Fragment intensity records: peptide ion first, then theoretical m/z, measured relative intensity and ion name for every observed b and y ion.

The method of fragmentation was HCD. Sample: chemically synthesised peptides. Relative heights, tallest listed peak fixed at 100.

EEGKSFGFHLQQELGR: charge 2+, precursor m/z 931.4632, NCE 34
175.119 | 39 y1 / 232.140 | 20 y2 / 345.224 | 31 y3 / 474.267 | 12 y4 /
602.326 | 23 y5 / 666.346 | 14 y11 2+ / 709.862 | 30 y12 2+ / 730.384 | 62 y6 /
802.421 | 33 y14 2+ / 843.468 | 75 y7 / 844.407 | 47 b15 2+ / 866.942 | 16 y15 2+ /
980.527 | 86 y8 / 1127.596 | 35 y9 / 1184.617 | 95 y10 / 1260.601 | 8 b11 /
1331.686 | 69 y11 / 1418.718 | 100 y12 / 1603.834 | 12 y14

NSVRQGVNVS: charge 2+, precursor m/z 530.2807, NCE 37
106.050 | 17 y1 / 202.082 | 13 b2 / 205.118 | 16 y2 / 457.252 | 14 b4 /
477.759 | 6 b9 2+ / 642.332 | 26 b6 / 741.400 | 56 b7 / 855.443 | 100 b8 /
858.479 | 7 y8

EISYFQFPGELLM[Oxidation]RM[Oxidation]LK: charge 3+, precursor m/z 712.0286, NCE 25
147.113 | 4 y1 / 243.134 | 20 b2 / 260.197 | 2 y2 / 330.166 | 6 b3 /
610.331 | 34 y10 2+ / 683.865 | 57 y11 2+ / 747.894 | 67 y12 2+ / 821.428 | 100 y13 2+ /
902.960 | 24 y14 2+ / 936.537 | 3 y7 / 946.476 | 91 y15 2+ / 1219.654 | 3 y10